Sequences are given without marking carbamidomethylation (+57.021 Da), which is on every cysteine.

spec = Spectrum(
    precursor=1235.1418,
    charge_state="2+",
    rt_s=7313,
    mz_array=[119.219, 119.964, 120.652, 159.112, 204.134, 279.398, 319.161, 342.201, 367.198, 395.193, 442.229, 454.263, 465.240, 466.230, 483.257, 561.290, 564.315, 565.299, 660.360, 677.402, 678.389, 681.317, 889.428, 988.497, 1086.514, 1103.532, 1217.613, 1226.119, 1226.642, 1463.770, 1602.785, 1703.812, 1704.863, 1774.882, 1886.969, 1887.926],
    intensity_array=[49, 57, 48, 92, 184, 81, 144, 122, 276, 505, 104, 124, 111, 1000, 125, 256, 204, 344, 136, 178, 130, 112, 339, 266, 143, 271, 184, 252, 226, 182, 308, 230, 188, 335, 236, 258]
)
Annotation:
m/z 204.134: y2
m/z 319.161: y3
m/z 342.201: internal-LLD
m/z 395.193: b4-17
m/z 442.229: internal-LDVN
m/z 465.240: b5-18
m/z 466.230: b5-17
m/z 483.257: b5
m/z 561.290: y5
m/z 564.315: b6-18
m/z 565.299: b6-17
m/z 660.360: y6
m/z 677.402: b7-18
m/z 678.389: b7-17
m/z 889.428: y8
m/z 988.497: y9
m/z 1086.514: y10-17
m/z 1103.532: y10
m/z 1226.119: precursor-18(2+)
m/z 1226.642: precursor-17(2+)
m/z 1463.770: b15-18
m/z 1602.785: y15
m/z 1703.812: y16
m/z 1774.882: y17
m/z 1887.926: y18
Sequences that fit:
* QPSVAVIATGSELLDVNDVLEDGK, very high
Elemental formula: C106H177N27O40; Theoretical neutral mass: 2468.2646 Da; Precursor error: +1.8 ppm; Backbone bonds with an ion: 12 of 23; Order not fixed by the main ion series: Q1-A5, G10-L14, N17-D18, L20-E21, G23-K24

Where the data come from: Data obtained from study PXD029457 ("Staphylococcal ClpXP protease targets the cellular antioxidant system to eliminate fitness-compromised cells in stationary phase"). Organism of origin: Staphylococcus aureus. The peptides come from proteins digested with trypsin. Instrument | Orbitrap Fusion Lumos.